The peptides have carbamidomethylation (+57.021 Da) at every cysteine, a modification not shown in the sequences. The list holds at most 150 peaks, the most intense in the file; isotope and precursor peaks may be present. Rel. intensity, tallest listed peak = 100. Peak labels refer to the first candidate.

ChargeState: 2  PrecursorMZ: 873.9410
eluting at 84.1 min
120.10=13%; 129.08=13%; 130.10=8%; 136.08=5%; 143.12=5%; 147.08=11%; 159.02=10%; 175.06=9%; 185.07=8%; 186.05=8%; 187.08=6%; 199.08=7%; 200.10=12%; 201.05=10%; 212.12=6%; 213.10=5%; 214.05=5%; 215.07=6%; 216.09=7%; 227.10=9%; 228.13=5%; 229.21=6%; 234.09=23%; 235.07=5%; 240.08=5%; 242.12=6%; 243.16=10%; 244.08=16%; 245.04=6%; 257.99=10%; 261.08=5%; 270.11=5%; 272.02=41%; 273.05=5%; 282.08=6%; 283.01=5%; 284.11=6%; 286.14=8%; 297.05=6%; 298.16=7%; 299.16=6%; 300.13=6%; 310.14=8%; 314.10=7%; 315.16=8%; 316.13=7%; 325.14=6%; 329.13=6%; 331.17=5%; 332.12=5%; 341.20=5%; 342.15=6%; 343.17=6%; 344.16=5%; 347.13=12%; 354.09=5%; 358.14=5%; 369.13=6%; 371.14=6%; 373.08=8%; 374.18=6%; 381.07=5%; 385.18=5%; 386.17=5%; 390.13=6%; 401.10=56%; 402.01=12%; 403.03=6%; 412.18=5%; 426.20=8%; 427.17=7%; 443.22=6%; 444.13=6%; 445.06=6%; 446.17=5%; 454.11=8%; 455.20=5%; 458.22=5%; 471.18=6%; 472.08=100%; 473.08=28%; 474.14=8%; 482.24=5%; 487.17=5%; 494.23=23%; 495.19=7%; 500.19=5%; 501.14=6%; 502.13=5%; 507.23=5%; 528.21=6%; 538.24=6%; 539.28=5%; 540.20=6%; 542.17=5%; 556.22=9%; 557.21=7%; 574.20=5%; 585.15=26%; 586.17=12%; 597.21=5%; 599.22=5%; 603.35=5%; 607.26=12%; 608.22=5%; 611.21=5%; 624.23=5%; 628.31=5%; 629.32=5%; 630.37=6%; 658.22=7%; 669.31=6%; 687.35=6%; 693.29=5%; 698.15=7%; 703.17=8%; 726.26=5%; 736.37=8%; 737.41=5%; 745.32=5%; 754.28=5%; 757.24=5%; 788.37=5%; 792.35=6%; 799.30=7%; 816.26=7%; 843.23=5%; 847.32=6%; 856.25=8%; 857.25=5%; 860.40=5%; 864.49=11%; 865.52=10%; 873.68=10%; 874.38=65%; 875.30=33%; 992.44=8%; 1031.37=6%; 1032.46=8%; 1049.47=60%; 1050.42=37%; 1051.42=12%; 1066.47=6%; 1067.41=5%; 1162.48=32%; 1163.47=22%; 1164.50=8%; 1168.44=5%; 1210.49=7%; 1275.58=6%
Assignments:
y1	147.08
y2	234.09
y3	347.13
y4	494.23
y5	607.26
y6	736.37
y7	864.49
y8	992.44
y9	1049.47
y10	1162.48
y11	1275.58
b2	272.02
b3	401.10
b4	472.08
b5	585.15
y1-H2O	129.08
y2-H2O	216.09
y3-H2O	329.13
y9-NH3	1032.46
b4-H2O	454.11
a2	244.08
a3	373.08
imm F	120.10
b3 isotope	402.01
b4 isotope	473.08
y4 isotope	495.19
b5 isotope	586.17
y5 isotope	608.22
y9 isotope	1050.42
y10 isotope	1163.47
Candidate sequences:
1) [Gln->pyro-Glu]-QCEALLGQQELFLSK: high, 99%
Modifications: cyclisation to pyroglutamate on the N-terminus
Explained intensity: 43%
Backbone bonds with an ion: 13 of 14
Observed mass: 1745.867 Da
Order not fixed by the main ion series: Q1-C2

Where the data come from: Biological source: Exaiptasia diaphana. The study asks how the identity of the dinoflagellate symbiont (native Breviolum minutum versus non-native Symbiodinium microadriaticum or Durusdinium trenchii) shapes the host proteome and metabolome response of the anemone Aiptasia to heat stress. Inoculated anemones were kept at control temperature or ramped to 32 °C, with 5 replicate jars per symbiont and temperature, and the host fraction was analysed. Sample details: material: host tissue fraction (symbionts removed). enzyme=trypsin. The instrument was Orbitrap Fusion Lumos, and the fragmentation method was HCD. Fragment masses are of low resolution, good to about 0.5 m/z.